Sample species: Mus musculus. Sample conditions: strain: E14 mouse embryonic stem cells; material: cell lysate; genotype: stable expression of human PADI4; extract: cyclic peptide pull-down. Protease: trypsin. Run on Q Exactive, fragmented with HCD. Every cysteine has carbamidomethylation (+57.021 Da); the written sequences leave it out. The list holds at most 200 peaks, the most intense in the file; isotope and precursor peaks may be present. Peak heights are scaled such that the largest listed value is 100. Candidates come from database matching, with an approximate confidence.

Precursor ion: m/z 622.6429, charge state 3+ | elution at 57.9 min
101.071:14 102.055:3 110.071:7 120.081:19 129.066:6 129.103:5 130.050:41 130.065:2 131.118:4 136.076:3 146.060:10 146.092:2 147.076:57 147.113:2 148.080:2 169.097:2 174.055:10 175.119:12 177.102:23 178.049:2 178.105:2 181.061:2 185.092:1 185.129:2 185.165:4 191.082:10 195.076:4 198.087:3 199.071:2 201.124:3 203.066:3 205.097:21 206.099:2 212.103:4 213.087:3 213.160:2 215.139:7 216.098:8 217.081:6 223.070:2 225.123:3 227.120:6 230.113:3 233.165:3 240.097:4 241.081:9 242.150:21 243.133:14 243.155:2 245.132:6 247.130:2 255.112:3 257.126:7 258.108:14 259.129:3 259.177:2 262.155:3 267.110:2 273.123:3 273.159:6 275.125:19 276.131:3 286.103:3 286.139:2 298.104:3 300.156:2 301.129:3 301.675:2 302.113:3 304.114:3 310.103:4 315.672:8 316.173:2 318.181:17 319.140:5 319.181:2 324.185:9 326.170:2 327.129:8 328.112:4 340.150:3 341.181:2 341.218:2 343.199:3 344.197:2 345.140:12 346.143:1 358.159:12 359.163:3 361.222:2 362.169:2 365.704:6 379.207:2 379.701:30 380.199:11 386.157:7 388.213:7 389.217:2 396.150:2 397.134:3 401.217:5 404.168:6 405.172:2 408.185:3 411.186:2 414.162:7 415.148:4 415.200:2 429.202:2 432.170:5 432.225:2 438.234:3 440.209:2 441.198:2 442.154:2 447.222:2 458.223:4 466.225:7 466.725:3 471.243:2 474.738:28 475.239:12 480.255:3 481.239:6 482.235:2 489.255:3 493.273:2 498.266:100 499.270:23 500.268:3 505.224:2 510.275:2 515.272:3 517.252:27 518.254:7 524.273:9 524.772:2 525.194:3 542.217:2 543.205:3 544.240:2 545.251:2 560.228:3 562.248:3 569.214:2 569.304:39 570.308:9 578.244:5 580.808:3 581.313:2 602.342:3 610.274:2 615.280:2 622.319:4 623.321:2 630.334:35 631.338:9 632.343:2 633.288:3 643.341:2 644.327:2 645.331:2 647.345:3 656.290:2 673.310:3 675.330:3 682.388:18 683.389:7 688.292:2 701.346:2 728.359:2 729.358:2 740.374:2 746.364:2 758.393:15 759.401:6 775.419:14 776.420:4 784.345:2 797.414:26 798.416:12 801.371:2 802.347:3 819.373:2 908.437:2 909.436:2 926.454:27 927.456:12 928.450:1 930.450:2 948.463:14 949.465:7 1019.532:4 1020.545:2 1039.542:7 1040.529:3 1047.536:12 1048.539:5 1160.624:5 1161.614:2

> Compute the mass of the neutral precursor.
That works out to 1864.907 Da: (m/z − 1.00728) × 3.

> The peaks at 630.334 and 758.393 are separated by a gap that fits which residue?
The gap equals 128.059 and corresponds to glutamine (Q), which has a residue mass of 128.059.

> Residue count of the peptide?
Residue count: 15.

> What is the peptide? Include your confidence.
HHEILQW[Trp->Kynurenin]VLQTDSQQ
Posterior probability: 90%

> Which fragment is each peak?
147.076,y1
130.050,y1-NH3
630.334,b5
379.701,b6(2+)
474.738,b7(2+)
517.252,b4
275.125,b2
758.393,b6
948.463,b7
258.108,y2-NH3
101.071,Q immonium
475.239,b7(2+) isotope
1047.536,b8
345.140,y3-NH3
380.199,b6(2+) isotope
524.273,b8(2+)
631.338,b5 isotope
315.672,b5(2+)
257.126,y2-H2O
386.157,b3-H2O
949.465,b7 isotope
110.071,H immonium
466.225,b7-NH3(2+)
518.254,b4 isotope
129.066,y1-H2O
404.168,b3
759.401,b6 isotope
1160.624,b9
1048.539,b8 isotope
578.244,y5
432.170,int. QTDS
458.223,int. LQTD
343.199,int. LQT
602.342,a5
286.103,int. TDS-H2O
276.131,b2 isotope
466.725,b7-NH3(2+) isotope
489.255,a4
304.114,int. TDS
259.129,b4(2+)
560.228,y5-H2O
515.272,b8-H2O(2+)
102.055,E immonium
580.808,b9(2+)
524.772,b8(2+) isotope
432.225,int. LQW[Trp->Kynurenin]
148.080,y1 isotope
405.172,b3 isotope
362.169,y3
341.218,int. VLQ
688.292,y6-H2O
316.173,b5(2+) isotope
247.130,a2
493.273,int. HEIL
581.313,b9(2+) isotope
632.343,b5 2nd isotope
930.450,b7-H2O
801.371,y7-H2O
346.143,y3-NH3 isotope

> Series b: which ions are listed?
b2, b3, b4, b5, b6, b7, b8 and b9.

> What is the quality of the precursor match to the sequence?
Theoretical m/z 622.6429; mass error +0.1 ppm.

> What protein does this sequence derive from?
Leucine-rich repeat-containing protein 59 (Lrrc59, Q922Q8), residues 293 to 307.

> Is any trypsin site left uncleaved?
None present.